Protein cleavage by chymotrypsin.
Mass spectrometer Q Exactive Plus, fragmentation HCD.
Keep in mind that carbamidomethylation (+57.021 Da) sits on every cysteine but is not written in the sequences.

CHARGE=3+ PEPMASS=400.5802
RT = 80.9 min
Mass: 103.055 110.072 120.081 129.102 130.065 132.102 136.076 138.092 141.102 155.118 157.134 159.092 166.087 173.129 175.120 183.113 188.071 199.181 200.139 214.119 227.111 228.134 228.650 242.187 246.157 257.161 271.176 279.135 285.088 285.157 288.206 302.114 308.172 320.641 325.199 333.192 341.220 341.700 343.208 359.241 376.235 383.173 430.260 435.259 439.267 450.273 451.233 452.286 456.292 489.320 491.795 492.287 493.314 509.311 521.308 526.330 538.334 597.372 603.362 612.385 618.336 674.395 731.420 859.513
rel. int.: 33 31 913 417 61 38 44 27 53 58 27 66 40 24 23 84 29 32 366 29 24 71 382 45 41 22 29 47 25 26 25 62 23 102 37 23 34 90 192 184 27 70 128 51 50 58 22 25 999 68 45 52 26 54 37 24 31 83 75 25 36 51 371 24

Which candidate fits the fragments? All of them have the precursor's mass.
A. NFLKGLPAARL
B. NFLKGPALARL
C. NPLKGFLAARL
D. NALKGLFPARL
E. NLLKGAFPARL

E: NLLKGAFPARL.

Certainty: high
Ions assigned: 120.081 -> F immonium; 132.102 -> y1; 200.139 -> a2; 228.134 -> b2; 228.650 -> y4(2+); 242.187 -> internal LK; 257.161 -> internal KGA; 271.176 -> y2-17; 288.206 -> y2; 325.199 -> internal PAR; 341.220 -> b3; 359.241 -> y3; 430.260 -> y8(2+); 439.267 -> y4-17; 452.286 -> b4-17; 456.292 -> y4; 509.311 -> b5-17; 526.330 -> b5; 597.372 -> b6; 603.362 -> y5; 674.395 -> y6; 731.420 -> y7; 859.513 -> y8